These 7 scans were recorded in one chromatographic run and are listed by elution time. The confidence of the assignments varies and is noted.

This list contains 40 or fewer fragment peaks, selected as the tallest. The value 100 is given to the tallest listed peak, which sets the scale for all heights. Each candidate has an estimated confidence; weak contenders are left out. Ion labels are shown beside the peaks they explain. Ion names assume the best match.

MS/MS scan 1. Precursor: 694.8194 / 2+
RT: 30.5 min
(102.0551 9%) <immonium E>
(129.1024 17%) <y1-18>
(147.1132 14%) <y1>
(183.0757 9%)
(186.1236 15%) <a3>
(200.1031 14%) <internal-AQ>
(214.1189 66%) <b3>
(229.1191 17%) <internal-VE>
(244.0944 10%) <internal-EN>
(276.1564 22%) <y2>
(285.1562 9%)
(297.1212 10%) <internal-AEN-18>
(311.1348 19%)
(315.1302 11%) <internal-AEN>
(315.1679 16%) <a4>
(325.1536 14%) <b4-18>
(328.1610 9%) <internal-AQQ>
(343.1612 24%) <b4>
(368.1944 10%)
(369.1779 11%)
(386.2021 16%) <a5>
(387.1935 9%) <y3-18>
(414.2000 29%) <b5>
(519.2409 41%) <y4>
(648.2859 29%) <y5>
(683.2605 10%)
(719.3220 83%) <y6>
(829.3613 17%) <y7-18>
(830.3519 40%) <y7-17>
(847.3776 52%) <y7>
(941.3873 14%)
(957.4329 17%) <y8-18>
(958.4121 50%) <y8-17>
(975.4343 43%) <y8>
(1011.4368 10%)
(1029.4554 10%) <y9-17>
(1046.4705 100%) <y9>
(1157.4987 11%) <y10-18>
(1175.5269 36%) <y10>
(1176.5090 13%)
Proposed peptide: GGVEAQQAENEEK [almost certain]
Modified residues: none; Formula: C55H89N17O25; Calculated monoisotopic mass: 1387.6216 Da; Matched intensity: 89%; Cleavages seen: 9 of 12; Order not shown by the fragments: G1-V3, N10-E11

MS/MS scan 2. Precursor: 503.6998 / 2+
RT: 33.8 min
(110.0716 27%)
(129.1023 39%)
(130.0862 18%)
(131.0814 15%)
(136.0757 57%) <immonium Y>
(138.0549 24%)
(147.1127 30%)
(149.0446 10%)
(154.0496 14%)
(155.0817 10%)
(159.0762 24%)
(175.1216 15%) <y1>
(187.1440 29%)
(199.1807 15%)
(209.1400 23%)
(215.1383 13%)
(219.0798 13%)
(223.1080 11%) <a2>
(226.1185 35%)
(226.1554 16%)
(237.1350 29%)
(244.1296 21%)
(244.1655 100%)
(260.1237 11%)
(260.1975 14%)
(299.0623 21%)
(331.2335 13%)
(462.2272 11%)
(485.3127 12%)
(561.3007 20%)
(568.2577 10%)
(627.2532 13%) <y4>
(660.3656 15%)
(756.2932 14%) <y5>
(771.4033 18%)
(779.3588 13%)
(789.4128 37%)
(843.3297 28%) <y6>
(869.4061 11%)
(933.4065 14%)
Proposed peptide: YSEEC[+57.0215]YR [almost certain]
Modified residues: carbamidomethylation on C5; Formula: C42H59N11O16S; Calculated monoisotopic mass: 1005.3862 Da; Matched intensity: 16%; Cleavages seen: 4 of 6; Order not shown by the fragments: E4-Y6
Further peaks fit a co-eluting peptide: AM[+15.9949]EVVASER (2+, m/z 504.24): 219.0798 b2 | 462.2272 y4 | 561.3007 y5 | 660.3656 y6 | 789.4128 y7

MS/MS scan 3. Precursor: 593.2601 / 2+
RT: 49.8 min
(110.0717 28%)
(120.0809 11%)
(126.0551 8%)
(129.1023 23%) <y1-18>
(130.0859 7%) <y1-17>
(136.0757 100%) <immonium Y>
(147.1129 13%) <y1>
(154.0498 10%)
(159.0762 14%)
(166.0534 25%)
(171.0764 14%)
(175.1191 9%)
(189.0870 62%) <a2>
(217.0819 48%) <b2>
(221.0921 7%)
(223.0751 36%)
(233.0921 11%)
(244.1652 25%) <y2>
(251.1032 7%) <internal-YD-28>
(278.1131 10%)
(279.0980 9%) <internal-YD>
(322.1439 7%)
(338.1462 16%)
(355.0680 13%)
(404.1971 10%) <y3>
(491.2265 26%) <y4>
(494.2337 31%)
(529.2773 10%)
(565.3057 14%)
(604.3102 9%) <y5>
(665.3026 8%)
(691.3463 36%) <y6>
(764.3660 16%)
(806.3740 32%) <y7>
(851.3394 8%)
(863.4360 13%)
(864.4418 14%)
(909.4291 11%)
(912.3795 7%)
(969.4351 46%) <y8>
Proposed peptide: SEYDSISC[+57.0215]PK [almost certain]
Modified residues: carbamidomethylation on C8; Formula: C49H76N12O20S; Calculated monoisotopic mass: 1184.5020 Da; Matched intensity: 56%; Cleavages seen: 8 of 9; Order not shown by the fragments: S1-E2

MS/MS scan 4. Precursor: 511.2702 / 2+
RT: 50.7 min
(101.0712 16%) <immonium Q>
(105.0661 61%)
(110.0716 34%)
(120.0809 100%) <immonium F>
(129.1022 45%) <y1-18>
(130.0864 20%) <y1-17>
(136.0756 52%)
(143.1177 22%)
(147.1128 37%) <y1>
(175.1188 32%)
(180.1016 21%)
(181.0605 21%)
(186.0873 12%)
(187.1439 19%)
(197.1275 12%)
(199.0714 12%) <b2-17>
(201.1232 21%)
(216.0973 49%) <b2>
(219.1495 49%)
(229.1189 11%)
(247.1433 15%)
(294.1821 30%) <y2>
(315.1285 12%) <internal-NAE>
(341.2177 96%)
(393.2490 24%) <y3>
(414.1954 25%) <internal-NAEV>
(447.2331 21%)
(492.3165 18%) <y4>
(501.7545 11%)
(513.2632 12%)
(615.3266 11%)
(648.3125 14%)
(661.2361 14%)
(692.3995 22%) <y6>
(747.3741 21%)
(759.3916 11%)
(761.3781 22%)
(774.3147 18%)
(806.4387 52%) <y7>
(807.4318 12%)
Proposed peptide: SQNAEVVFK [almost certain]
Modified residues: none; Formula: C45H72N12O15; Calculated monoisotopic mass: 1020.5240 Da; Matched intensity: 42%; Cleavages seen: 6 of 8; Order not shown by the fragments: S1-Q2, A4-E5

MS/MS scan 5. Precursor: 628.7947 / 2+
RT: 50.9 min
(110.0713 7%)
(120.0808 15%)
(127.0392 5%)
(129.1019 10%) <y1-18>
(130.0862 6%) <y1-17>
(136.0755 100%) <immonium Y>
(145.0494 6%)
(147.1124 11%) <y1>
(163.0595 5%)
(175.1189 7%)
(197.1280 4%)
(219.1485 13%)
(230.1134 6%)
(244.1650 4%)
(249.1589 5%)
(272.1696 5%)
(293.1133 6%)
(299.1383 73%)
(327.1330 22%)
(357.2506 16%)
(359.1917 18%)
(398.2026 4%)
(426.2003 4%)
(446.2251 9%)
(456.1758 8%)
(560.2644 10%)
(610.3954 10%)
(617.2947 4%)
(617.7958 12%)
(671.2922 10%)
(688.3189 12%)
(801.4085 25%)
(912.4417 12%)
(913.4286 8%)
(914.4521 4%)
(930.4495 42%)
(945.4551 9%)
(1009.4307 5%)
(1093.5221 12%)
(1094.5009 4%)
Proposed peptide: NATM[+15.9949]IEAYEAK [about even]

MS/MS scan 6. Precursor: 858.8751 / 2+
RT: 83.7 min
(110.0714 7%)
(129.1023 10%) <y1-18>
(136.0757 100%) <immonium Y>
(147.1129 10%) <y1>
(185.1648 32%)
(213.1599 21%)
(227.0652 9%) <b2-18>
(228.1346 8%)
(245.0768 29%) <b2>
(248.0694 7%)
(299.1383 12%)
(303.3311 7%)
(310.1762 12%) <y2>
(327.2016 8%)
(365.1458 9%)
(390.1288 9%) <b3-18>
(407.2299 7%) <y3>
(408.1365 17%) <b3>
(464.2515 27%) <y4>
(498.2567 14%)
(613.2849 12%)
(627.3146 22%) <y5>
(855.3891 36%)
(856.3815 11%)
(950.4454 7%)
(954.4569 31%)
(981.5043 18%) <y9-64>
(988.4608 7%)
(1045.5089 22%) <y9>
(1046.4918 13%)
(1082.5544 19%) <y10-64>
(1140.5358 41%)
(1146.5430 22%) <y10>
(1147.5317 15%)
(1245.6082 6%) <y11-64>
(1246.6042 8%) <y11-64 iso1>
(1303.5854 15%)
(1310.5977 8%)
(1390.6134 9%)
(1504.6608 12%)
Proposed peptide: EDYYTGTM[+15.9949]IYGPYK [almost certain]
Modified residues: oxidation on M8; Formula: C79H109N15O26S; Calculated monoisotopic mass: 1715.7389 Da; Matched intensity: 50%; Cleavages seen: 9 of 13; Order not shown by the fragments: E1-D2, G6-I9

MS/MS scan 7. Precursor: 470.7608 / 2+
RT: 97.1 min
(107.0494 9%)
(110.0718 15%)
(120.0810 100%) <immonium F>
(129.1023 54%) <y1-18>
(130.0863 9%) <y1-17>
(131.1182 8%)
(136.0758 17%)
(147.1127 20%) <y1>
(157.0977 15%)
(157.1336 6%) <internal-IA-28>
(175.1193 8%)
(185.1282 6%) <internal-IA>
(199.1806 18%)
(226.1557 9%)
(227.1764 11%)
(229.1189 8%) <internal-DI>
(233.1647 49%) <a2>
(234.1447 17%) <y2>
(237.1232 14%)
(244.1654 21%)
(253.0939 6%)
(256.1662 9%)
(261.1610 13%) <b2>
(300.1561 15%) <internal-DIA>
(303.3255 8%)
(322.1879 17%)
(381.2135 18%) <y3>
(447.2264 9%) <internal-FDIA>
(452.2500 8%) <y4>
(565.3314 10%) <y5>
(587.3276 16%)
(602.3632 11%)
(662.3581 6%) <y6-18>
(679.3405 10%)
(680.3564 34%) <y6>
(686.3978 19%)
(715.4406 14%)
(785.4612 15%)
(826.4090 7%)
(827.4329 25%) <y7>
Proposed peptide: LFDIAFSK [almost certain]
Modified residues: none; Formula: C46H69N9O12; Calculated monoisotopic mass: 939.5066 Da; Matched intensity: 60%; Cleavages seen: 7 of 7; Order not shown by the fragments: none

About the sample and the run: The peptides come from proteins digested with trypsin. Peptide fragmentation: HCD.